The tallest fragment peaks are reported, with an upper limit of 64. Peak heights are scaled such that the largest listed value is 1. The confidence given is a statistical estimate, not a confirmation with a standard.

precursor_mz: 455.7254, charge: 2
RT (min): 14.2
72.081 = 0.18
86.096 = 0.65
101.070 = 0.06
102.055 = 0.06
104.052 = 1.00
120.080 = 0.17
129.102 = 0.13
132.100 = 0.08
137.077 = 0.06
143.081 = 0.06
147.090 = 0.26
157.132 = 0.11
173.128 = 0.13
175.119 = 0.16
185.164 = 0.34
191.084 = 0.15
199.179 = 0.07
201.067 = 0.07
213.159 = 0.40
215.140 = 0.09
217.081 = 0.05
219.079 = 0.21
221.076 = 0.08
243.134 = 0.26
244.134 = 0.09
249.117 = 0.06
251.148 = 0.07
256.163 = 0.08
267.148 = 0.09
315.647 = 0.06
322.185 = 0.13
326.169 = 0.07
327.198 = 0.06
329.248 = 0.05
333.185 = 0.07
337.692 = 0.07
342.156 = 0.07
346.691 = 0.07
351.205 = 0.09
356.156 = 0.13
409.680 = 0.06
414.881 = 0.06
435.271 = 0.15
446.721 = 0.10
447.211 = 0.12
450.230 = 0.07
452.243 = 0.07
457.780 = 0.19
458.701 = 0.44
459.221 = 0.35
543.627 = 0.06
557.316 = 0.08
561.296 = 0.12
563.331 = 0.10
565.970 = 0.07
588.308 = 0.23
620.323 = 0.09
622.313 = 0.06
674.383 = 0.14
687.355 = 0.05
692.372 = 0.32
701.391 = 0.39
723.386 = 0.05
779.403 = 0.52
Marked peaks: 175.119 y1 | 322.185 y2 | 435.271 y3 | 563.331 y4 | 692.372 y5 | 346.691 y5^2+ | 779.403 y6 | 219.079 b2 | 201.067 b2-H2O | 191.084 a2 | 446.721 parent-H2O^2+ | 447.211 parent-NH3^2+ | 86.096 immonium L/I | 101.070 immonium Q | 102.055 immonium E | 104.052 immonium M | 120.080 immonium F
Top hit: MSEQLFR [very strong]
Molecular formula: C39H63N11O12S; Bond coverage: 6 of 6; Protein match: Lipoprotein (MEALZ_0305, G4SWT9); Species: Methylotuvimicrobium alcaliphilum; Observed mass: 909.436 Da; Order taken from the database: none

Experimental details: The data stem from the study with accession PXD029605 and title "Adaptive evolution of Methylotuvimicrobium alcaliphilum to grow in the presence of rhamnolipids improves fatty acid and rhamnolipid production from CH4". In terms of species, the sample is from Methylotuvimicrobium alcaliphilum 20Z. Experimental condition: material: cells; medium: Pi medium with methane. The proteins underwent trypsin digestion. What were the spectra measured on? 6550 iFunnel Q-TOF LC/MS.